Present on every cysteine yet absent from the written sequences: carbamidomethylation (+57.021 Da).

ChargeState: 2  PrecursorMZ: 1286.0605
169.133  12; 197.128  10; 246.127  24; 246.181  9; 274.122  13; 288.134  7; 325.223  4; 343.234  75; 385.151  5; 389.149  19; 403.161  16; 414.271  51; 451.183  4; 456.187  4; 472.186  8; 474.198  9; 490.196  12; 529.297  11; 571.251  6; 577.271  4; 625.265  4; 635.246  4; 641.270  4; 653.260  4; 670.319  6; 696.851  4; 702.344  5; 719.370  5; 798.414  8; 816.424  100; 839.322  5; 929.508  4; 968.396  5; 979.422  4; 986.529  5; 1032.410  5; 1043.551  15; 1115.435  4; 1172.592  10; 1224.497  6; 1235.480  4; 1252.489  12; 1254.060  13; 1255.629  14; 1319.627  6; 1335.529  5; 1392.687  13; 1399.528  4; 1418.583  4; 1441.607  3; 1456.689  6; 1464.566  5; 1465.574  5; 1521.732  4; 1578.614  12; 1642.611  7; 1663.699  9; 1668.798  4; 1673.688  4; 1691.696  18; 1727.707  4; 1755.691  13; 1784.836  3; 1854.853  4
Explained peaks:
  169.133 internal PV-CO
  197.128 internal PV
  246.127 a2
  246.181 y2
  274.122 b2
  288.134 internal PW(kyn)
  325.223 y3-H2O
  343.234 y3
  389.149 b3
  403.161 internal PW(kyn)D
  414.271 y4
  451.183 internal DTYA
  472.186 b4-H2O
  474.198 internal PW(kyn)DA
  490.196 b4
  529.297 y5
  571.251 internal PW(kyn)DAP
  625.265 a5
  635.246 b5-H2O
  653.260 b5
  670.319 internal PW(kyn)DAPV
  702.344 y6-NH3
  719.370 y6
  798.414 y7-H2O
  816.424 y7
  839.322 b7
  929.508 y8
  986.529 y9
  1043.551 y10
  1115.435 b9
  1172.592 y11
  1224.497 a10
  1252.489 b10
  1254.060 parent-CH4SO++
  1255.629 y12-CH4SO
  1319.627 y12
  1335.529 b11-CH4SO
  1392.687 y13-CH4SO
  1399.528 b11
  1456.689 y13
  1464.566 b12-CH4SO
  1465.574 b12-CH4SO isotope
  1521.732 y14-CH4SO
  1578.614 b14-CH4SO
  1642.611 b14
  1668.798 y15-CH4SO
  1691.696 b15-CH4SO
  1727.707 a15
  1755.691 b15
  1854.853 y17-CH4SO
Proposed sequence: CLDTYADFEHM(ox)EGGIPW(kyn)DAPVK, probability 0.90
Theoretical neutral mass: 2570.1094 Da
Error: -1.1 ppm
Intensity explained: 91%
Residues the ladder does not order: C1-L2, A6-D7, F8-E9, V21-K22

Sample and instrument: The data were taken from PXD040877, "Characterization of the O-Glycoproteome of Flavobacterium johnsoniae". The sample originates from Flavobacterium johnsoniae UW101. Recorded for this sample: strain: UW101; extract: SDS-PAGE gel bands, trypsin digest. Cleavage enzyme: trypsin. For these measurements the instrument was Orbitrap Fusion Lumos.